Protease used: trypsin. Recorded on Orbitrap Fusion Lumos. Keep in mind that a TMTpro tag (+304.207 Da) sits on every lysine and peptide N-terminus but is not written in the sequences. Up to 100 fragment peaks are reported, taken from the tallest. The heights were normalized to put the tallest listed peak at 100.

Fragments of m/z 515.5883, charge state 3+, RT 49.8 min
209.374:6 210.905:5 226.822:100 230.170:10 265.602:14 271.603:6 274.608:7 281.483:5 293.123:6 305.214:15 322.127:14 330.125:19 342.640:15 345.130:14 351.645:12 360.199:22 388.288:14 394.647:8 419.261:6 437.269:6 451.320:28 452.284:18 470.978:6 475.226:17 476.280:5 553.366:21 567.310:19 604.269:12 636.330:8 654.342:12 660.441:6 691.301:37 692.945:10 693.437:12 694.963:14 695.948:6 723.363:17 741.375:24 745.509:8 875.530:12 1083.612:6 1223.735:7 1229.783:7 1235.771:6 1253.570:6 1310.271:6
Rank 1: FN[+0.9840]SSLSEDGQR [99%]
Formula: C58[13C]7H102N16[15N]2O25
Intensity explained: 32%
Bond coverage: 8 of 10
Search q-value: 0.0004
Observed mass: 1543.743 Da
Order taken from the database: G9-R11
Assignments: y3 360.199, y4 475.226, y5 604.269, y6 691.301, b1 452.284, b2 567.310, b3 654.342, b4 741.375, b3-H2O 636.330, b4-H2O 723.363, tag ion 305.214